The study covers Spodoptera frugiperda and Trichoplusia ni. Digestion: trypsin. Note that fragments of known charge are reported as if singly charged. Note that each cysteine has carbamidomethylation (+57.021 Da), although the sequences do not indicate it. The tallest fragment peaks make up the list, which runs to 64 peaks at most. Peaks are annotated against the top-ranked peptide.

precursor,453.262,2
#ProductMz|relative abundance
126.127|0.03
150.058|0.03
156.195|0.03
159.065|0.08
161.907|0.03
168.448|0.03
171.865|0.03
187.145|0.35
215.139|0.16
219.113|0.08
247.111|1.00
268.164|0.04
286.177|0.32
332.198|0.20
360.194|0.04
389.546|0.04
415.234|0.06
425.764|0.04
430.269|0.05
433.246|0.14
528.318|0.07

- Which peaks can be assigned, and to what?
  150.058  y(1)
187.145  a(2)
215.139  b(2)
219.113  int(AF)
247.111  y(2)
268.164  b(3)-H2O
286.177  b(3)
332.198  int(LAF)
360.194  y(3)
415.234  b(4)-H2O
433.246  b(4)
528.318  b(5)-H2O

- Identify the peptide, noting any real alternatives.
  1. TLAFILPM, confident, 99%

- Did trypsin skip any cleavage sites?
  The peptide contains none.

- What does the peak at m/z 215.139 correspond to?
  m/z 215.139 is due to b(2), that is, the first 2 residues (TL), charge 1+.